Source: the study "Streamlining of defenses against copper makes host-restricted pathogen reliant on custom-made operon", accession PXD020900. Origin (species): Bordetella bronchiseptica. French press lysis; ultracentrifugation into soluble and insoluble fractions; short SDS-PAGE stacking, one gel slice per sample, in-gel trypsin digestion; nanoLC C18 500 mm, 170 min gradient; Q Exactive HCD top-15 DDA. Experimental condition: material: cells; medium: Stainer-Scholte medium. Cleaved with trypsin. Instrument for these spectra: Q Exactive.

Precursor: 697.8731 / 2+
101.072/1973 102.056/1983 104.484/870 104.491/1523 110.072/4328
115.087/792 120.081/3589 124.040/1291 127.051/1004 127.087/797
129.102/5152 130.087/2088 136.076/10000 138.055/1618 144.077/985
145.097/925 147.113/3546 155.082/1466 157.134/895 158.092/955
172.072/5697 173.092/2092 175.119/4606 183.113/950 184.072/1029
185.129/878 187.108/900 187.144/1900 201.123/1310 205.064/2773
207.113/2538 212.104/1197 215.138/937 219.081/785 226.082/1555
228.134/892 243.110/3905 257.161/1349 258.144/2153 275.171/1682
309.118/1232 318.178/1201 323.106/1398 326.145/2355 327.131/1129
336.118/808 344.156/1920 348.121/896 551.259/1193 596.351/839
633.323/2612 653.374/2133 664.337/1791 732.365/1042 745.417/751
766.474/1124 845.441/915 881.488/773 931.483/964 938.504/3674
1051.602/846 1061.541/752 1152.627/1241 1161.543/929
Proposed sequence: NGATLGDIGHAIQK
Probability correct: 99%
Not ruled out: -
Formula: C59H99N19O20
Mass error: +0.2 ppm
Cleavages seen: 9 of 13
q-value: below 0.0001
Source protein: Methionine aminopeptidase (map, A0ABR4RIW8)
Location: 145-158
Observed mass: 1393.732 Da
Fragment matches: 172.07 -> b2, 129.10 -> y1-H2O, 110.07 -> immonium H, 243.11 -> b3, 938.50 -> y9, 147.11 -> y1, 326.15 -> b4-H2O, 258.14 -> y2-NH3, 653.37 -> y6, 130.09 -> y1-NH3, 101.07 -> immonium Q, 344.16 -> b4, 275.17 -> y2, 226.08 -> b3-NH3, 257.16 -> y2-H2O, 1152.63 -> y11, 327.13 -> b4-NH3, 144.08 -> a2, 1051.60 -> y10, 596.35 -> y5, 881.49 -> y8